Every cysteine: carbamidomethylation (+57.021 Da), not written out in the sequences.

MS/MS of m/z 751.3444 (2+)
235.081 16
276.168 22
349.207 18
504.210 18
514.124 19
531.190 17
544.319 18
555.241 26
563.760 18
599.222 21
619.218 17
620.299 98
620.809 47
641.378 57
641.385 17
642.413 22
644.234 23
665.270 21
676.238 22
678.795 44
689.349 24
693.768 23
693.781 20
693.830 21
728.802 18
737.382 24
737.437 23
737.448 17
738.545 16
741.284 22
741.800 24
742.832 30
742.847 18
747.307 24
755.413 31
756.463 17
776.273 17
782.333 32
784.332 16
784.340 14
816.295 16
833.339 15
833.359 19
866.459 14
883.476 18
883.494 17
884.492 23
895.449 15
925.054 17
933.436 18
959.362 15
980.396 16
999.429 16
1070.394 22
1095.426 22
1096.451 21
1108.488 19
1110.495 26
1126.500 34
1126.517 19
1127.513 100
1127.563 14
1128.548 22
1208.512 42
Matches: {"DFIY[Phospho]QNPHIFK": "very strong"}
Modified residues: phosphorylation on Y4; Formula: C69H97N16O20P; Calculated monoisotopic mass: 1500.6803 Da; Error: -4.0 ppm; Matched intensity: 31%; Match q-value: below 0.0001; Protein: Protein arginine N-methyltransferase 3 (PRMT3, O60678); Precursor neutral mass: 1500.674 Da
Peak identities: 544.319 (y4), 641.378 (y5), 755.413 (y6), 883.476 (y7), 1126.500 (y8), 563.760 (y8²⁺), 620.299 (y9²⁺), 693.830 (y10²⁺), 619.218 (b4), 1095.426 (b8), 1208.512 (b9), 276.168 (y2-H2O), 866.459 (y7-NH3), 555.241 (y8-NH3²⁺), 742.832 (precursor-NH3²⁺), 599.222 (IY[Phospho]QN internal)

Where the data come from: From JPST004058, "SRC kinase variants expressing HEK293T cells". Sample from Homo sapiens. The sample: strain: HEK293T; material: cell lysate; extract: TiO2 phosphopeptide enrichment. The peptides come from proteins digested with trypsin.